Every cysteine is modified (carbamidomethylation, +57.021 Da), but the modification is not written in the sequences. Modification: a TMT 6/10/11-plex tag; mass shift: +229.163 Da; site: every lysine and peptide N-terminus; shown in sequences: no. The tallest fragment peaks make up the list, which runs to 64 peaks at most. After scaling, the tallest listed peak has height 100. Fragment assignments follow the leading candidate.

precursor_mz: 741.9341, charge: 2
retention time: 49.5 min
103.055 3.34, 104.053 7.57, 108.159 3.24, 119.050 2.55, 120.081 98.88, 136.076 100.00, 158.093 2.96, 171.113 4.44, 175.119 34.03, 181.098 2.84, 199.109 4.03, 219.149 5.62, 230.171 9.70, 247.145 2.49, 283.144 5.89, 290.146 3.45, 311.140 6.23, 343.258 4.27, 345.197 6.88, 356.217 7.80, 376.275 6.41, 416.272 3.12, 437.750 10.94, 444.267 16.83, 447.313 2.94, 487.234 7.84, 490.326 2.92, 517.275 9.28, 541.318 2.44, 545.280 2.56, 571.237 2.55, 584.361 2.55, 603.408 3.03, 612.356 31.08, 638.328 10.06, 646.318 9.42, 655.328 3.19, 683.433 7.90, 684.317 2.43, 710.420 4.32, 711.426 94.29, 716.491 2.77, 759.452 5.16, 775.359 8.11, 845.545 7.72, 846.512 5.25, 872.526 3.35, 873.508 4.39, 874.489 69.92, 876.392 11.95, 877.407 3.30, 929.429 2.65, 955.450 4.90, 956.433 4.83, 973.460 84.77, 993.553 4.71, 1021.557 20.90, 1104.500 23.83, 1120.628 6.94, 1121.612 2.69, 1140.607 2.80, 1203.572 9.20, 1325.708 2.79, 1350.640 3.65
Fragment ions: {"y(1)": 175.119, "y(2)": 290.146, "y(6)": 638.328, "y(10)": 1140.607, "b(1)": 343.258, "b(2)": 490.326, "b(3)": 603.408, "b(4)": 716.491, "y(1)-NH3": 158.093, "internal LLE": 356.217, "imm(F)": 120.081, "intact tag": 230.171}
Putative IDs:
1. LFLLEPPGPDR (firm, 99%)
Monoisotopic mass: 1481.8445 Da
Precursor neutral mass: 1481.854 Da
Looks chimeric with: DVPAVYFVMPTEENIDR [z=3] - b(2) 444.267, y(4) 517.275, b(3) 541.318, b(4) 612.356, y(5) 646.318, b(5) 711.426, y(6) 775.359, b(6) 874.489, y(8) 973.460, b(7) 1021.557, y(9) 1104.500, b(8) 1120.628, y(10) 1203.572, y(11) 1350.640

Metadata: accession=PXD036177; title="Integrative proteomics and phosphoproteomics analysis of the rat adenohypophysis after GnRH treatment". Species of origin: Rattus norvegicus. Conditions of this sample: material: adenohypophysis; multiplexed conditions: negative control and GnRH (gonadorelin) treated. Proteins were cut into peptides with trypsin. Tandem mass spectra were obtained on Q Exactive HF by means of HCD fragmentation.